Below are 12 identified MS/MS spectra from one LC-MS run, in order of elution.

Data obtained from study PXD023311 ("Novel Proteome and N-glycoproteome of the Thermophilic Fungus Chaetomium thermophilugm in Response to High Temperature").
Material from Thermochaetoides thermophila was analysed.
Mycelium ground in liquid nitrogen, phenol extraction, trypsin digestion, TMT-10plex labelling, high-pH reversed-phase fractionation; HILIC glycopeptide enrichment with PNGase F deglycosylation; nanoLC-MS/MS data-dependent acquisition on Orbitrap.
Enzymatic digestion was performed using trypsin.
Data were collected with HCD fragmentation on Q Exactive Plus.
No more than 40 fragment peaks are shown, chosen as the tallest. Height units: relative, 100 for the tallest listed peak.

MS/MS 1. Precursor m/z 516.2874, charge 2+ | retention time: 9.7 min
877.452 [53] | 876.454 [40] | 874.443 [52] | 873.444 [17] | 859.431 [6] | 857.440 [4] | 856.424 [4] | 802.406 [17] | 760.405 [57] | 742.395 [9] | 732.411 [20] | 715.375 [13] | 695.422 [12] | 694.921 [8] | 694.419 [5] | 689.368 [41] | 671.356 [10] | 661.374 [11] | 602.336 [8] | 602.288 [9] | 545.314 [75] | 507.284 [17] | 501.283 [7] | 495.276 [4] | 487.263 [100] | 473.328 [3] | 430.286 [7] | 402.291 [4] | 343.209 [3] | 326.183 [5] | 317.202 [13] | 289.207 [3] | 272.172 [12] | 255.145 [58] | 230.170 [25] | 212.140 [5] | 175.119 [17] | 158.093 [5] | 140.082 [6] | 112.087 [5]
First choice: [TMT6plex]-SLDGSAPR 99%
Modified residues: a TMT 6/10/11-plex tag on the N-terminus; Formula: C40[13C]4H75N12[15N]O15; Share of listed intensity explained: 68%; Observed mass: 1030.560 Da
What each peak is: 175.119 is y1, 272.172 is y2, 343.209 is y3, 487.263 is y5, 602.288 is y6, 715.375 is y7, 317.202 is b1, 430.286 is b2, 545.314 is b3, 602.336 is b4, 689.368 is b5, 760.405 is b6, 158.093 is y1-NH3, 255.145 is y2-NH3, 326.183 is y3-NH3, 671.356 is b5-H2O, 742.395 is b6-H2O, 289.207 is a1, 402.291 is a2, 661.374 is a5, 732.411 is a6, 507.284 is prec-H2O++, 112.087 is imm(R-NH3), 230.170 is tag ion

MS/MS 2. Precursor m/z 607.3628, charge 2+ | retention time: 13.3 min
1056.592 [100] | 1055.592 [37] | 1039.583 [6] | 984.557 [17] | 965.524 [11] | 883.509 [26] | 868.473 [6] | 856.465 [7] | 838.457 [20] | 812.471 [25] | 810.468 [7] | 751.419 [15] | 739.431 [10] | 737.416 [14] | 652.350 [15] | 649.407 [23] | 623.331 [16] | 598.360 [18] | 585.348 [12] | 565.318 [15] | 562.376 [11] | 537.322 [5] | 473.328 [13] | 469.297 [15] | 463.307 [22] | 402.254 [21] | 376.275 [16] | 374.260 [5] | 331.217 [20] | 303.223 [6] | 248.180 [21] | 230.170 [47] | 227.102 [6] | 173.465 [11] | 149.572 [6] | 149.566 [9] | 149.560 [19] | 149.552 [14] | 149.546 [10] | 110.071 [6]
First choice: [TMT6plex]-TAYSVSK[TMT6plex] 99%
Modified residues: a TMT 6/10/11-plex tag on the N-terminus and a TMT 6/10/11-plex tag on K7; Formula: C49[13C]8H94N10[15N]2O16; Share of listed intensity explained: 45%; Observed mass: 1212.711 Da
What each peak is: 376.275 is y1, 463.307 is y2, 562.376 is y3, 649.407 is y4, 812.471 is y5, 883.509 is y6, 331.217 is b1, 402.254 is b2, 565.318 is b3, 652.350 is b4, 751.419 is b5, 838.457 is b6, 303.223 is a1, 374.260 is a2, 537.322 is a3, 598.360 is prec-H2O++, 230.170 is tag ion

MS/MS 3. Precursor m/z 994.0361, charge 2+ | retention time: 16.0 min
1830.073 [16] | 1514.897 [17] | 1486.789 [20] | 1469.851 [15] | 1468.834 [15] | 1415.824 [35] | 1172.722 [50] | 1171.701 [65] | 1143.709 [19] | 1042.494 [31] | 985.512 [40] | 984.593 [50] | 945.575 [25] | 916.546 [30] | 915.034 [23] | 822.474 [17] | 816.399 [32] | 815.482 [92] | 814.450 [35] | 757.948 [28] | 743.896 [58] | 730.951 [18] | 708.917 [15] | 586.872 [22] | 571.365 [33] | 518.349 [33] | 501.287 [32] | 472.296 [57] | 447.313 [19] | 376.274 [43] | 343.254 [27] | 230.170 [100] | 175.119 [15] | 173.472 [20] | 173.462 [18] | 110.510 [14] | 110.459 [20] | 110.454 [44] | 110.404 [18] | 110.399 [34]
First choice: [TMT6plex]-GVDSK[TMT6plex]PEPTAWGER 90%
Modified residues: a TMT 6/10/11-plex tag on the N-terminus and a TMT 6/10/11-plex tag on K5; Formula: C82[13C]8H141N21[15N]2O27; Share of listed intensity explained: 24%; Observed mass: 1986.058 Da
What each peak is: 175.119 is y1, 816.399 is y7, 1042.494 is y9, 1486.789 is y11, 743.896 is y11++, 501.287 is b3, 945.575 is b5, 230.170 is tag ion
Likely interfering peptide: [TMT6plex]-LEVGGEK[TMT6plex]PAEAAK[TMT6plex], charge 2, m/z 993.60; its peaks: 376.274 is y1, 447.313 is y2, 472.296 is b2, 518.349 is y3, 571.365 is b3, 814.450 is b6, 815.482 is y6, 1171.701 is b7, 1415.824 is y10, 1468.834 is b10, 1514.897 is y11

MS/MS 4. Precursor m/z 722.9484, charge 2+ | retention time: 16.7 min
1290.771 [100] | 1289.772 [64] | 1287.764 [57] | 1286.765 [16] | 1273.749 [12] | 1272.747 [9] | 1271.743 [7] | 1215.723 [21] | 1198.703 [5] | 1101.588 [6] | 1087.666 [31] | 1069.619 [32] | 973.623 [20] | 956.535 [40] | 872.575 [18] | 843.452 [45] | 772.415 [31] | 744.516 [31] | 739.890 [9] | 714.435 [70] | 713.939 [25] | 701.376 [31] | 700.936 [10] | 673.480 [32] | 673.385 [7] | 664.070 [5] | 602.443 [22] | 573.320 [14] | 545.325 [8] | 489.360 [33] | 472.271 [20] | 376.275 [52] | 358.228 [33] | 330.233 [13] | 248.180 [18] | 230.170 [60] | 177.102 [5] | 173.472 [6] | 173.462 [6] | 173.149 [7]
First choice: [TMT6plex]-QNTQAALLK[TMT6plex] 99%
Modified residues: a TMT 6/10/11-plex tag on the N-terminus and a TMT 6/10/11-plex tag on K9; Formula: C58[13C]8H115N15[15N]2O18; Share of listed intensity explained: 65%; Observed mass: 1443.882 Da
What each peak is: 376.275 is y1, 489.360 is y2, 602.443 is y3, 673.480 is y4, 744.516 is y5, 872.575 is y6, 973.623 is y7, 1087.666 is y8, 358.228 is b1, 472.271 is b2, 573.320 is b3, 701.376 is b4, 772.415 is b5, 843.452 is b6, 956.535 is b7, 1069.619 is b8, 330.233 is a1, 545.325 is a3, 673.385 is a4, 713.939 is prec-H2O++, 714.435 is prec-NH3++, 230.170 is tag ion

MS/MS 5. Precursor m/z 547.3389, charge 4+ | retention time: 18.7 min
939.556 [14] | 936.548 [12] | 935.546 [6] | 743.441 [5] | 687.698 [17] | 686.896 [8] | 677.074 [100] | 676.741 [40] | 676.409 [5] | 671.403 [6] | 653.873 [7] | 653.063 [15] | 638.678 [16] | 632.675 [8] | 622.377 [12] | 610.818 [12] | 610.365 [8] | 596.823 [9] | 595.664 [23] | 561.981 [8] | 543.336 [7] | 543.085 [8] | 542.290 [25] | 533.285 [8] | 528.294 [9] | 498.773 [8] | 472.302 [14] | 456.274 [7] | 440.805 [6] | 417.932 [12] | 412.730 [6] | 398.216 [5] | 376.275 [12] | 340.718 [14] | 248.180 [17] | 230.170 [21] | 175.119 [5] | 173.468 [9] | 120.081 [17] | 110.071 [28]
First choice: [TMT6plex]-NK[TMT6plex]LEYAEFK[TMT6plex]K[TMT6plex] 99%
Modified residues: a TMT 6/10/11-plex tag on the N-terminus, a TMT 6/10/11-plex tag on K2, a TMT 6/10/11-plex tag on K9 and a TMT 6/10/11-plex tag on K10; Formula: C91[13C]16H172N18[15N]4O25; Share of listed intensity explained: 21%; Observed mass: 2185.326 Da
What each peak is: 376.275 is y1, 440.805 is y3++, 622.377 is y6++, 686.896 is y7++, 743.441 is y8++, 472.302 is b4++, 653.873 is b7++, 543.085 is prec-NH3++++, 120.081 is imm(F), 230.170 is tag ion, 543.336 is prec-NH3++++ 13C

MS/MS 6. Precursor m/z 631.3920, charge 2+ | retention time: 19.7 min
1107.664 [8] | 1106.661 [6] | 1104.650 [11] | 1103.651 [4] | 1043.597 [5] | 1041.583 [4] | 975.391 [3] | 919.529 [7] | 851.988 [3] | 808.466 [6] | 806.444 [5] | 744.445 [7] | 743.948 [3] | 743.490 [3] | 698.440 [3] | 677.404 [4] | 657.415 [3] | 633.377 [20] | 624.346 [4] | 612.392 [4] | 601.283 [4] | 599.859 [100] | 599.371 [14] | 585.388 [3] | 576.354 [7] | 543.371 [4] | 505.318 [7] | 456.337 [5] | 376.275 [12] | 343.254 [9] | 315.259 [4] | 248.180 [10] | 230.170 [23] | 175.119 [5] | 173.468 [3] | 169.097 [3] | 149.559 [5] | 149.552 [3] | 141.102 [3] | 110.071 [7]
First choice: [TMT6plex]-LLETAEK[TMT6plex] 99%
Modified residues: a TMT 6/10/11-plex tag on the N-terminus and a TMT 6/10/11-plex tag on K7; Formula: C51[13C]8H102N10[15N]2O17; Share of listed intensity explained: 24%; Observed mass: 1260.769 Da
What each peak is: 376.275 is y1, 505.318 is y2, 576.354 is y3, 677.404 is y4, 806.444 is y5, 919.529 is y6, 343.254 is b1, 456.337 is b2, 315.259 is a1, 230.170 is tag ion

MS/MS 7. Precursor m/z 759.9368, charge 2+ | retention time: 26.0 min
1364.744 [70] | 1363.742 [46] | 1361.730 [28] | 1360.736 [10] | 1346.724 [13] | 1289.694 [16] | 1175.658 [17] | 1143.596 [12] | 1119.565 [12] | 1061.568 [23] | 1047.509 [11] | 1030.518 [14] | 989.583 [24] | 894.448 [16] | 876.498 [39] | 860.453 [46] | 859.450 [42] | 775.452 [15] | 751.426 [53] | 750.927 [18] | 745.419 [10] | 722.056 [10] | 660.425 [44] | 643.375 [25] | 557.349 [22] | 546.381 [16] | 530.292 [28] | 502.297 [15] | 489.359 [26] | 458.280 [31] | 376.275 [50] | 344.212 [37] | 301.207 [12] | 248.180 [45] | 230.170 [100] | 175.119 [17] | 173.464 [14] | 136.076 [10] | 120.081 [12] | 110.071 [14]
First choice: [TMT6plex]-NWLTDNGLK[TMT6plex] 99%
Modified residues: a TMT 6/10/11-plex tag on the N-terminus and a TMT 6/10/11-plex tag on K9; Formula: C63[13C]8H113N15[15N]2O19; Share of listed intensity explained: 58%; Observed mass: 1517.859 Da
What each peak is: 376.275 is y1, 489.359 is y2, 546.381 is y3, 660.425 is y4, 775.452 is y5, 876.498 is y6, 989.583 is y7, 1175.658 is y8, 344.212 is b1, 530.292 is b2, 643.375 is b3, 859.450 is b5, 1030.518 is b7, 1143.596 is b8, 502.297 is a2, 750.927 is prec-H2O++, 751.426 is prec-NH3++, 230.170 is tag ion, 860.453 is b5 13C

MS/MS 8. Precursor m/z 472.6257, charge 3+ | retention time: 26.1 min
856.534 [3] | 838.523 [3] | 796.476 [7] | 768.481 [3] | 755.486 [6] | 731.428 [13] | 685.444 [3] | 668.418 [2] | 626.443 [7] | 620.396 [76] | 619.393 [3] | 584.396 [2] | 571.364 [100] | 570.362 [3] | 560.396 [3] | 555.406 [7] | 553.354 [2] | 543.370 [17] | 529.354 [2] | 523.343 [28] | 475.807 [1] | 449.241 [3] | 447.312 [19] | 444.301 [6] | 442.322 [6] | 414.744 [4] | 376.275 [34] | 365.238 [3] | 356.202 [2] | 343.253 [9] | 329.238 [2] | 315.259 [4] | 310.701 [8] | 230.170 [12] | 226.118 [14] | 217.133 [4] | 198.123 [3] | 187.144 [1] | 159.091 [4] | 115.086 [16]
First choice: [TMT6plex]-LEVPQPFK[TMT6plex] 95%
Modified residues: a TMT 6/10/11-plex tag on the N-terminus and a TMT 6/10/11-plex tag on K8; Formula: C62[13C]8H112N12[15N]2O16; Share of listed intensity explained: 77%; Observed mass: 1414.855 Da
What each peak is: 376.275 is y1, 523.343 is y2, 620.396 is y3, 310.701 is y3++, 343.253 is b1, 571.364 is b3, 668.418 is b4, 796.476 is b5, 731.428 is y4-NH3, 414.744 is y5-NH3++, 553.354 is b3-H2O, 315.259 is a1, 444.301 is a2, 543.370 is a3, 768.481 is a5, 198.123 is internal PQ-CO, 226.118 is internal PQ, 230.170 is tag ion

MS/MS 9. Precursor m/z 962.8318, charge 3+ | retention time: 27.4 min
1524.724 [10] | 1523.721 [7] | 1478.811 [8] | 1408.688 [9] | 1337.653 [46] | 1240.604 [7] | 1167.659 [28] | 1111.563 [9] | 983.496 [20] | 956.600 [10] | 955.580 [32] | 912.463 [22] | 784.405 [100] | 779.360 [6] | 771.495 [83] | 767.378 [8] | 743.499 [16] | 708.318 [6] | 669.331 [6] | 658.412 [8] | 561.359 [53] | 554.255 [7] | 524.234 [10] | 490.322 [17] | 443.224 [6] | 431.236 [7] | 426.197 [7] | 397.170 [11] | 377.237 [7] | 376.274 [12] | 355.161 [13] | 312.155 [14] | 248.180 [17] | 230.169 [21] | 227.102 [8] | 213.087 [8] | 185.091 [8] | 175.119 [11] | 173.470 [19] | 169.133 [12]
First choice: [TMT6plex]-FLAPLPSPDPVDAPEQAQPQQQQR 99%
Modified residues: a TMT 6/10/11-plex tag on the N-terminus; Formula: C125[13C]4H201N34[15N]O40; Share of listed intensity explained: 88%; Observed mass: 2885.474 Da
What each peak is: 175.119 is y1, 431.236 is y3, 784.405 is y6, 912.463 is y7, 983.496 is y8, 1111.563 is y9, 1240.604 is y10, 1337.653 is y11, 669.331 is y11++, 1408.688 is y12, 1523.721 is y13, 377.237 is b1, 490.322 is b2, 561.359 is b3, 658.412 is b4, 771.495 is b5, 955.580 is b7, 1167.659 is b9, 1478.811 is b12, 767.378 is y6-NH3, 743.499 is a5, 185.091 is internal PS, 213.087 is internal PD, 227.102 is internal PE, 312.155 is internal DPV, 355.161 is internal PEQ, 397.170 is internal PSPD, 426.197 is internal APEQ, 524.234 is internal PDPVD, 554.255 is internal PEQAQ, 230.169 is tag ion, 1524.724 is y13 13C

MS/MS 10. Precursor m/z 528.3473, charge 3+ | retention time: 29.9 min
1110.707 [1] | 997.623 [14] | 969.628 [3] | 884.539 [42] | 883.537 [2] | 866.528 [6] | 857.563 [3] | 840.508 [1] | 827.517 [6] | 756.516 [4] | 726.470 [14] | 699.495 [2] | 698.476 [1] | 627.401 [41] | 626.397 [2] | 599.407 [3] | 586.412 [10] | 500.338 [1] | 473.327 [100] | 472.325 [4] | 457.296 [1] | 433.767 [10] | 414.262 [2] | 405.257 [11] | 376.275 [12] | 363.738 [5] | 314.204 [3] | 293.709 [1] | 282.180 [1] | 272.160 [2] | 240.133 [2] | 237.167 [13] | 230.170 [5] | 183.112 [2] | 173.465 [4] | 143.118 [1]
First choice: [TMT6plex]-GLGAVVTGIIPK[TMT6plex] 99%
Modified residues: a TMT 6/10/11-plex tag on the N-terminus and a TMT 6/10/11-plex tag on K12; Formula: C68[13C]8H133N15[15N]2O18; Share of listed intensity explained: 84%; Observed mass: 1582.020 Da
What each peak is: 376.275 is y1, 473.327 is y2, 237.167 is y2++, 586.412 is y3, 293.709 is y3++, 699.495 is y4, 756.516 is y5, 857.563 is y6, 457.296 is b3, 627.401 is b5, 726.470 is b6, 827.517 is b7, 884.539 is b8, 997.623 is b9, 1110.707 is b10, 866.528 is b8-H2O, 599.407 is a5, 698.476 is a6, 969.628 is a9, 272.160 is internal TGI, 230.170 is tag ion

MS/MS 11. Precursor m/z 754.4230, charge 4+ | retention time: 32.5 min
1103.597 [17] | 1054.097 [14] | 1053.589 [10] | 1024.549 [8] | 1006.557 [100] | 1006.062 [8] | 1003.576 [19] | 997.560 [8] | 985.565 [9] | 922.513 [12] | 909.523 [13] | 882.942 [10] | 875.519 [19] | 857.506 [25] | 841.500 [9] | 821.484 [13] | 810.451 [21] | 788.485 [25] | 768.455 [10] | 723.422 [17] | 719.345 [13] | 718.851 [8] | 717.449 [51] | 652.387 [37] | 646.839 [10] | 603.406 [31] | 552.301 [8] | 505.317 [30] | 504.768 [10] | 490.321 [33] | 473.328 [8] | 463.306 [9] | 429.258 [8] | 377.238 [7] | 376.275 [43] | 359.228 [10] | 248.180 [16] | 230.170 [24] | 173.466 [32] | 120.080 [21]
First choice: [TMT6plex]-FIINASQPASDK[TMT6plex]IFDVSAFEK[TMT6plex] 99%
Modified residues: a TMT 6/10/11-plex tag on the N-terminus, a TMT 6/10/11-plex tag on K12 and a TMT 6/10/11-plex tag on K21; Formula: C131[13C]12H223N28[15N]3O39; Share of listed intensity explained: 77%; Observed mass: 3013.663 Da
What each peak is: 376.275 is y1, 505.317 is y2, 652.387 is y3, 723.422 is y4, 810.451 is y5, 909.523 is y6, 1024.549 is y7, 821.484 is y10++, 922.513 is y12++, 1006.557 is y14++, 377.238 is b1, 490.321 is b2, 603.406 is b3, 717.449 is b4, 788.485 is b5, 875.519 is b6, 1003.576 is b7, 1053.589 is b15++, 997.560 is y14-H2O++, 857.506 is b6-H2O, 985.565 is b7-H2O, 841.500 is internal PASDK[TMT6plex]I, 120.080 is imm(F), 230.170 is tag ion, 1054.097 is b15++ 13C

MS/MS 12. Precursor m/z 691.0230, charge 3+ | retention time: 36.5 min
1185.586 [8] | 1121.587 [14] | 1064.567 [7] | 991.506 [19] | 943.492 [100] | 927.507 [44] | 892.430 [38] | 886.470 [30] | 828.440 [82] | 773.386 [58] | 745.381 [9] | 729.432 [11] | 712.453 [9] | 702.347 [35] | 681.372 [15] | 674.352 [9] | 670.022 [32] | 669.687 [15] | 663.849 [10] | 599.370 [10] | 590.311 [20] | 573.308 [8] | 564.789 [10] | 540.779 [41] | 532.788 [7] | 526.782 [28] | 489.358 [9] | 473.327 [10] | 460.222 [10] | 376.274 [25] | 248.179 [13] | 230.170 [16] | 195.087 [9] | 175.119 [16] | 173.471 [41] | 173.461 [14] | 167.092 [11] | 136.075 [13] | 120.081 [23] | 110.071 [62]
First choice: [TMT6plex]-DDLEALGHVFM[Oxidation]YFLR 99%
Modified residues: a TMT 6/10/11-plex tag on the N-terminus and oxidation on M11; Formula: C93[13C]4H144N21[15N]O26S; Share of listed intensity explained: 81%; Observed mass: 2070.047 Da
What each peak is: 175.119 is y1, 892.430 is y6, 991.506 is y7, 564.789 is y8++, 1185.586 is y9, 460.222 is b2, 573.308 is b3, 702.347 is b4, 773.386 is b5, 886.470 is b6, 943.492 is b7, 540.779 is b8++, 590.311 is b9++, 663.849 is b10++, 681.372 is y5-CH4SO, 828.440 is y6-CH4SO, 927.507 is y7-CH4SO, 1064.567 is y8-CH4SO, 532.788 is y8-CH4SO++, 1121.587 is y9-CH4SO, 674.352 is a4, 669.687 is prec-CH4SO+++, 167.092 is internal GH-CO, 195.087 is internal GH, 110.071 is imm(H), 120.081 is imm(F), 136.075 is imm(Y), 230.170 is tag ion, 670.022 is prec-CH4SO+++ 13C